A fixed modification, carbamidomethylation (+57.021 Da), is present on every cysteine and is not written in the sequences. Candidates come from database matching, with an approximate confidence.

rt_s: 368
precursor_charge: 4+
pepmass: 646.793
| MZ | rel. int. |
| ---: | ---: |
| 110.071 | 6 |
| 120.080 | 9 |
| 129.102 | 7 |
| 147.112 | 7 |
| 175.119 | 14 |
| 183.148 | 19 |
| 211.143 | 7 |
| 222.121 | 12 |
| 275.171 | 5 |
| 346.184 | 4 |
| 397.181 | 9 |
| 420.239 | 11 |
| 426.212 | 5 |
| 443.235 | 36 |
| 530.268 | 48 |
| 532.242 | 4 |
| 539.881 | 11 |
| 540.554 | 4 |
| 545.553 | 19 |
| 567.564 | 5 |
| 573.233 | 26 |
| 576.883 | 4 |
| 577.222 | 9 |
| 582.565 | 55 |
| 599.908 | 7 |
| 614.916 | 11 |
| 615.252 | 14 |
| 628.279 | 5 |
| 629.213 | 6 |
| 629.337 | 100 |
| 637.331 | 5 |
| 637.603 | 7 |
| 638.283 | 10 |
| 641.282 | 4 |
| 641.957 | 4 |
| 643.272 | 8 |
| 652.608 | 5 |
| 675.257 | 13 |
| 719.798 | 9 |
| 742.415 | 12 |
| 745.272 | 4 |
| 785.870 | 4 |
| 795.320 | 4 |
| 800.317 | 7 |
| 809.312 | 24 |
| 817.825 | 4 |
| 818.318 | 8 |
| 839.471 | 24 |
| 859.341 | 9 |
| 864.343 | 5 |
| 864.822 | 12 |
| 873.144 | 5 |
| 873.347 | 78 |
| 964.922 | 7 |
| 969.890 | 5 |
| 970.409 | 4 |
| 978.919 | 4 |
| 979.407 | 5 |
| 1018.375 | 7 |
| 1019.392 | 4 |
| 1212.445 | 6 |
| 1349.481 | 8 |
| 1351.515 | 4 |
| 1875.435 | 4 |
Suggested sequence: FCGHENSADGHHPGNQPIVSPGNR - 99%
Mods: only the fixed ones
Molecular formula: C107H158N38O36S
Cleavages seen: 12 of 23
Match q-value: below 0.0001
Measured neutral mass: 2583.143 Da
Residues the ladder does not order: F1-N6, S7-D9, G10-H11, P13-N15, G22-N23
Assigned peaks: 110.071 (Imm-H), 120.080 (Imm-F), 175.119 (y1), 183.148 (internal-PI-CO), 211.143 (internal-PI), 222.121 (y4²⁺), 346.184 (y3), 397.181 (internal-PGNQ), 420.239 (y8²⁺), 426.212 (y4-NH3), 443.235 (y4), 530.268 (y5), 539.881 (b15³⁺), 582.565 (b16³⁺), 614.916 (b17³⁺), 615.252 (b17³⁺+i), 629.337 (y6), 652.608 (b18³⁺), 675.257 (b12²⁺), 742.415 (y7), 745.272 (b6), 800.317 (b15-H2O²⁺), 809.312 (b15²⁺), 839.471 (y8), 864.343 (b16-H2O²⁺), 864.822 (b16-NH3²⁺), 873.347 (b16²⁺), 969.890 (b18-NH3²⁺), 1018.375 (b9), 1212.445 (b11)

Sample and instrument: The sample under study is from Scophthalmus maximus. Sample details: material: liver lipid droplets; time: 48 hours post-injection; treatment: PBS injection (control). The digesting enzyme was trypsin. How were the spectra acquired? On Q Exactive HF, using HCD.